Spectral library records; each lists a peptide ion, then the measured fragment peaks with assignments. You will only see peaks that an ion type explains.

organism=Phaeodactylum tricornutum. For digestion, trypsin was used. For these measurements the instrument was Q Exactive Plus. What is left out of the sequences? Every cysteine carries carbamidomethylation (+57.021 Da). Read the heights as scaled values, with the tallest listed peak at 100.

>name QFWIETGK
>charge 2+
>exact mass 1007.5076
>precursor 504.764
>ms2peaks
74.061 <8> [imm T]
84.045 <19> [imm E-H2O]
84.081 <31> [imm K-NH3]
86.097 <69> [imm L/I]
101.071 <17> [a1]
101.107 <4> [imm K]
102.055 <6> [imm E]
120.081 <39> [imm F]
129.102 <50> [y1-H2O]
130.086 <18> [y1-NH3]
147.112 <32> [y1]
159.091 <100> [imm W]
186.123 <14> [y2-H2O]
187.106 <3> [y2-NH3]
204.133 <41> [y2]
215.138 <4> [internal IE-CO]
243.132 <6> [internal IE]
248.138 <28> [a2]
258.122 <34> [b2-H2O]
259.105 <5> [b2-NH3]
272.175 <19> [internal WI-CO]
276.133 <6> [b2]
287.171 <4> [y3-H2O]
300.170 <7> [internal WI]
305.181 <64> [y3]
334.153 <4> [internal FW]
358.683 <13> [y6-NH3++]
416.212 <35> [y4-H2O]
417.197 <4> [y4-NH3]
429.211 <4> [internal WIE]
434.223 <44> [y4]
444.201 <20> [b3-H2O]
445.186 <14> [b3-NH3]
495.754 <23> [precursor-H2O++]
529.293 <7> [y5-H2O]
547.306 <37> [y5]
557.284 <8> [b4-H2O]
686.324 <9> [b5-H2O]
733.385 <31> [y6]
880.459 <3> [y7]
$$$$
Confidence in the match: high, 99%